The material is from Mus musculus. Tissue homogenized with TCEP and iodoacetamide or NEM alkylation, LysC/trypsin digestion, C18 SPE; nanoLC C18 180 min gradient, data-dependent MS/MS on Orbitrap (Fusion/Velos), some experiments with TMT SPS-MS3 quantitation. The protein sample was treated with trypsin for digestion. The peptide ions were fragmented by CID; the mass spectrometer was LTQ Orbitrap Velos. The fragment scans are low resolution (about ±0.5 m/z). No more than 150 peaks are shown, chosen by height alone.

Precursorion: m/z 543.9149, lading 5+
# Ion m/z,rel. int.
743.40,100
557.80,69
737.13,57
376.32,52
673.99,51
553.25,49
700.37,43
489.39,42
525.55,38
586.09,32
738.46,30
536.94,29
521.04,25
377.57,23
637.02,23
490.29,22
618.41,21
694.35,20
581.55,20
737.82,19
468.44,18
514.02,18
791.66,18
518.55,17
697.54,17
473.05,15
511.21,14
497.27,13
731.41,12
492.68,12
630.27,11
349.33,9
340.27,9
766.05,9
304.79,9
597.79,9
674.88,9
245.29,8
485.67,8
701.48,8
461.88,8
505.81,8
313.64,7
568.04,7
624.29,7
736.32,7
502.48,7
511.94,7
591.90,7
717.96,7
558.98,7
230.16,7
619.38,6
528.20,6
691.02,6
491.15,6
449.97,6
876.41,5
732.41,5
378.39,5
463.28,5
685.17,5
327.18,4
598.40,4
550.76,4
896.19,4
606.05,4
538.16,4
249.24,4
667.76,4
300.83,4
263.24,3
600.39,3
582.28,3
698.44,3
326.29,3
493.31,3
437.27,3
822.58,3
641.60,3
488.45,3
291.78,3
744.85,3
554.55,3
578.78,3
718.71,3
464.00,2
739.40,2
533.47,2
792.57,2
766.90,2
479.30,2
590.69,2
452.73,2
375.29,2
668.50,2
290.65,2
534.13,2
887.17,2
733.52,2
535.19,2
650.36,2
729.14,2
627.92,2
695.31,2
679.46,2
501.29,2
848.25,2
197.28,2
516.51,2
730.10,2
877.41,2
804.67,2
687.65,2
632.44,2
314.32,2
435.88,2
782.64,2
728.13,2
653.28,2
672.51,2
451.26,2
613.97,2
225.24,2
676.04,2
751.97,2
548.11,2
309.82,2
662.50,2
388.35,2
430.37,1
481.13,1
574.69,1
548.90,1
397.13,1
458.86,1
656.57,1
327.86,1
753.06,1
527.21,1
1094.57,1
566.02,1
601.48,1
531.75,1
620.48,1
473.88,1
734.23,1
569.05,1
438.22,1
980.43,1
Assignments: 376.32 y1 +K(+229.16), 489.39 y2 +L, 245.29 y2^2, 618.41 y3 +E, 717.96 y10^2, 791.66 y11^2 +F, 673.99 y15^3, 349.33 b5^2, 597.79 b14^3, 630.27 b15^3 +P, 700.37 b17^3 +PL, 743.40 b18^3 +E, 600.39 y3-18, 697.54 b5 or y16^3, 731.41 y4 or y17^3, 601.48 y3-18 13C, 619.38 y3 13C
Leading candidate: (+229.16)-ASHTAPQVLFSHREPPLELK(+229.16) (very strong)
Mods: a TMT 6/10/11-plex tag on the N-terminus and a TMT 6/10/11-plex tag on K20
Mass error: +4.0 ppm
Cleavages seen: 8 of 19
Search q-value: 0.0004
Observed mass: 2714.538 Da
Order taken from the database: A1-A5, P6-L9, S11-E14, P16-L17